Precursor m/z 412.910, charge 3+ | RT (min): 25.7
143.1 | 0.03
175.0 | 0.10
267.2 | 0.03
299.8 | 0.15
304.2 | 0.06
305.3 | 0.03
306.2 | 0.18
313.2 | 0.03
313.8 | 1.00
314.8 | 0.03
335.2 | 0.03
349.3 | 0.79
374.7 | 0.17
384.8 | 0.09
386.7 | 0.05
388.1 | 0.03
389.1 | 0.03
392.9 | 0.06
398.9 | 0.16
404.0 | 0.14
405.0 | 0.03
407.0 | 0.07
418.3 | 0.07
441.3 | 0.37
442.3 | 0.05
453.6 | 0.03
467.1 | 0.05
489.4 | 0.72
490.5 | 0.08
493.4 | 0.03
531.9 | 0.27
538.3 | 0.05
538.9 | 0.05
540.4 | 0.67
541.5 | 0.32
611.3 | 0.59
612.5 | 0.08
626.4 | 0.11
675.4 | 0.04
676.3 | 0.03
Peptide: [TMTpro]-LAHAVHER
P(correct): 0.99
Could also be: nothing close
Modifications: a TMTpro tag on the N-terminus; Chemical formula: C48[13C]7H90N16[15N]2O14; Share of listed intensity explained: 84%; Bond coverage: 7 of 7; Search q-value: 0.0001; Protein match: Acyl-coenzyme A thioesterase 1 (Acot1, O55137); Order not fixed by the main ion series: none
Peak identities: 175.0 y1 | 304.2 y2 | 306.2 y5^2 | 313.8 b3^2 | 349.3 b4^2 | 374.7 y6^2 | 398.9 b5^2 | 418.3 b1 | 441.3 y3 | 442.3 y3 isotope | 489.4 b2 | 490.5 b2 isotope | 531.9 b7^2 | 540.4 y4 | 541.5 y4 isotope | 611.3 y5 | 612.5 y5 isotope | 626.4 b3

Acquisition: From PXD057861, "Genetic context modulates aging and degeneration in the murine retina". Sampled organism(s): Mus musculus. Recorded for this sample: material: retina; mixed conditions: nine mouse strains at 4, 12 and 18 months, both sexes, plus pooled carrier channel. For digestion, trypsin was used. MS/MS on Orbitrap Eclipse, fragmentation by CID. Fragments were measured at unit resolution, so match them within 0.5 m/z.